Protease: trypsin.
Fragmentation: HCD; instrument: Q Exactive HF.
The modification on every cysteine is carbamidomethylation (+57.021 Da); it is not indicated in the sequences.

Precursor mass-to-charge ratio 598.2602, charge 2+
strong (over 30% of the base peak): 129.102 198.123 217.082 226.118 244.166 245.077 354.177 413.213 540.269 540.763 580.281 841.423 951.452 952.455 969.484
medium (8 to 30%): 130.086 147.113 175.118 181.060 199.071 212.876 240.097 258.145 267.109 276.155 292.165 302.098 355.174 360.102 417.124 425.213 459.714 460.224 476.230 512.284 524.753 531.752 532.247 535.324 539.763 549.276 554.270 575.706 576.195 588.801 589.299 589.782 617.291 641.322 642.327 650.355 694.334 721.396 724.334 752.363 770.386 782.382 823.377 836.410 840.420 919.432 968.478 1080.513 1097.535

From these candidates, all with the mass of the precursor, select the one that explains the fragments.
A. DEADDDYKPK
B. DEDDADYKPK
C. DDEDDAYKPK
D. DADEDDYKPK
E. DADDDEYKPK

DEDDADYKPK, listed as B. The matched b and y ions number 7 for A, 10 for B, 6 for C, 5 for D and 5 for E.

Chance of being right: 99%
Labelled peaks:
ion	m/z
y8 M+1	952.455
a2	217.082
y8	951.452
y1-18	129.102
b2	245.077
y2	244.166
y1	147.113
y4	535.324
y6	721.396
y5	650.355
y8(2+)	476.230
y7	836.410
y1-17	130.086
DDAD internal	417.124
DDA internal	302.098
b3	360.102